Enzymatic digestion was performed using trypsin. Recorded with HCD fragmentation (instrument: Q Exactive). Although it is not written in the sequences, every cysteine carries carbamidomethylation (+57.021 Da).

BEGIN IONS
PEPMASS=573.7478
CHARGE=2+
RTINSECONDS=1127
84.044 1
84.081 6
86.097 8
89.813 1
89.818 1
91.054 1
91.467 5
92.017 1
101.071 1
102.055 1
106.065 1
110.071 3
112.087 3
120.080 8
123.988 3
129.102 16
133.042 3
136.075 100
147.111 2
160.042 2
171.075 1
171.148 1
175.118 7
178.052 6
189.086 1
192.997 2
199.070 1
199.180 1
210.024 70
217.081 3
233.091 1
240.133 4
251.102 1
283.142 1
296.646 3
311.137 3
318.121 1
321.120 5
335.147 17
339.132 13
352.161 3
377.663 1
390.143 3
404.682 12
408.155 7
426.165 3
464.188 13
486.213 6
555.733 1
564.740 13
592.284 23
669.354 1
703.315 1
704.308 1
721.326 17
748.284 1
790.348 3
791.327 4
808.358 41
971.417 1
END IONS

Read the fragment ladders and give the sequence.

The neutral mass calculated from the precursor m/z 573.7478 and charge 2+ is 1145.481 Da.

y series read C-terminus first; origin at water plus a proton (19.018):
y1 175.118: +156.100 = R
y2 335.147: +160.029 = C(+57.02)
y3 464.188: +129.041 = E
y4 592.284: +128.096 = K
y5 721.326: +129.042 = E
y6 808.358: +87.032 = S
y7 971.417: +163.059 = Y
From the final y ion to the whole peptide (MH+): 175.07 = F with the terminal +27.99

b-ion ladder, read starting at the N-terminus, from a single proton (1.007):
b? 339.132: +338.125 = a gap, not read here
b? 426.165: +87.033 = S

Peptide matched to the spectrum: [+27.9949]-FYSEKECR, computed mass 1145.481 Da.

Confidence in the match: 85%
Annotation: 136.075 (immonium Y), 808.358 (y6), 592.284 (y4), 721.326 (y5), 335.147 (y2), 464.188 (y3), 339.132 (b2), 564.740 (parent-18^2), 404.682 (y6^2), 120.080 (immonium F), 175.118 (y1), 408.155 (b3-18), 486.213 (y7^2), 84.081 (immonium K-17), 321.120 (b2-18), 791.327 (y6-17), 790.348 (y6-18), 133.042 (immonium C(cam)), 352.161 (y5-18^2), 311.137 (a2), 296.646 (y4^2), 426.165 (b3), 217.081 (int. SE), 112.087 (immonium R-17), 84.044 (immonium E-18), 703.315 (y5-18), 189.086 (int. SE-28), 102.055 (immonium E), 199.070 (int. SE-18), 251.102 (int. YS), 318.121 (y2-17), 233.091 (int. YS-18), 971.417 (y7)